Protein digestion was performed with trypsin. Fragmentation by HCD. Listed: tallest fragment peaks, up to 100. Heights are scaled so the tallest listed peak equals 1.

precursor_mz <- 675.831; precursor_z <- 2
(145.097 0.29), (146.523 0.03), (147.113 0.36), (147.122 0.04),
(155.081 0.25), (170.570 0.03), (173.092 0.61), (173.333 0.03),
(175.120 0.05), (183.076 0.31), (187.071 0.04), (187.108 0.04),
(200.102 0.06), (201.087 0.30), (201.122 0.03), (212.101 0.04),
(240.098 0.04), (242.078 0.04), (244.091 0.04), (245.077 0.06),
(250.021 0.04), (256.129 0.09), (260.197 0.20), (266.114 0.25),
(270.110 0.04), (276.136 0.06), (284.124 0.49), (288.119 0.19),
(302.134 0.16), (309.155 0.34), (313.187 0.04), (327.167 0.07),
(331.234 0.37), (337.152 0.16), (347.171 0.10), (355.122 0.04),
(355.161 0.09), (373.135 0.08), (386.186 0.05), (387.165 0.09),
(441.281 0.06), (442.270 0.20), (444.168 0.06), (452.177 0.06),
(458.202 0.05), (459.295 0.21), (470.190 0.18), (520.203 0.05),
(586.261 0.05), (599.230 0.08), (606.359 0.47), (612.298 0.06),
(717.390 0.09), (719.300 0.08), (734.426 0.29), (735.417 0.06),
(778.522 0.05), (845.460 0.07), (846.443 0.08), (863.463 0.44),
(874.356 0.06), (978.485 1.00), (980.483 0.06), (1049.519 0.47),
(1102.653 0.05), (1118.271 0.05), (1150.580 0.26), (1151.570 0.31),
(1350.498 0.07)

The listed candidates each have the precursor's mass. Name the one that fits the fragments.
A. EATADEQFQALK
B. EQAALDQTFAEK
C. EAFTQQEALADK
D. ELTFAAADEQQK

Answer: A
b and y ion matches: 12 for A, 1 for B, 3 for C and 1 for D.

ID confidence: very high, 99%
Identified fragments:
* 147.113 = y1+
* 173.092 = a2+
* 183.076 = b2-H2O+
* 187.071 = internal-AD
* 200.102 = internal-QA
* 201.087 = b2+
* 245.077 = internal-DE
* 260.197 = y2+
* 270.110 = internal-TAD-H2O
* 276.136 = internal-QF
* 284.124 = b3-H2O+
* 288.119 = internal-TAD
* 302.134 = b3+
* 313.187 = internal-QAL
* 331.234 = y3+
* 347.171 = internal-FQA
* 355.122 = internal-DEQ-H2O
* 355.161 = b4-H2O+
* 373.135 = internal-DEQ
* 441.281 = y4-H2O+
* 442.270 = y4-NH3+
* 459.295 = y4+
* 470.190 = b5-H2O+
* 520.203 = internal-DEQF
* 599.230 = b6-H2O+
* 606.359 = y5+
* 717.390 = y6-NH3+
* 734.426 = y6+
* 845.460 = y7-H2O+
* 846.443 = y7-NH3+
* 863.463 = y7+
* 874.356 = b8-H2O+
* 978.485 = y8+
* 1049.519 = y9+
* 1150.580 = y10+